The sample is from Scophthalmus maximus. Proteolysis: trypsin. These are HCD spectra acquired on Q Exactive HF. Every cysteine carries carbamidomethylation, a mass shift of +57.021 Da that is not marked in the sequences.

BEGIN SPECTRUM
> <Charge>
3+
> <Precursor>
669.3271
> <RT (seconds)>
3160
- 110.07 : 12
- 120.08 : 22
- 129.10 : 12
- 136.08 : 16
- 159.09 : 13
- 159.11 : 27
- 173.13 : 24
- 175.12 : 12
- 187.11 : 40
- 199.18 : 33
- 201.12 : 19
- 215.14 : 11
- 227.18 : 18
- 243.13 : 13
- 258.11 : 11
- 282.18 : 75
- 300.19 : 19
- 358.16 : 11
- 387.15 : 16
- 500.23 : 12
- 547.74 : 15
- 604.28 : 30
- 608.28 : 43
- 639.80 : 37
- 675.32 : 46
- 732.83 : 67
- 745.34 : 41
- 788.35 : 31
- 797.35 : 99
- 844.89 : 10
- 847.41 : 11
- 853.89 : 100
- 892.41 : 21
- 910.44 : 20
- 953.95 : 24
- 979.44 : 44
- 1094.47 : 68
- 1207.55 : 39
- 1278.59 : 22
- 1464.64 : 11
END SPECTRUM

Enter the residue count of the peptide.
Residue count: 18.

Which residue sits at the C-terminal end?
Arginine, symbol R.

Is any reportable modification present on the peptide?
No, none to report.

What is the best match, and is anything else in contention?
VSILEDAALDSFHSQMSR
Confidence: 0.99

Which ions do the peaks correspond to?
y1+ 175.12
y5+ 608.28
y6+ 745.34
y7+ 892.41
y8+ 979.44
y9+ 1094.47
y9++ 547.74
y10+ 1207.55
y10++ 604.28
y11+ 1278.59
y11++ 639.80
y12++ 675.32
y13++ 732.83
y14++ 797.35
y15++ 853.89
y16++ 910.44
y17++ 953.95
b2+ 187.11
b3+ 300.19
y14-H2O++ 788.35
y15-H2O++ 844.89
b3-H2O+ 282.18
a2+ 159.11
SI-CO internal 173.13
IL-CO internal 199.18
SI internal 201.12
LE-CO internal 215.14
IL internal 227.18
LE internal 243.13
DAA internal 258.11
LED internal 358.16
EDAA internal 387.15
immonium H 110.07
immonium F 120.08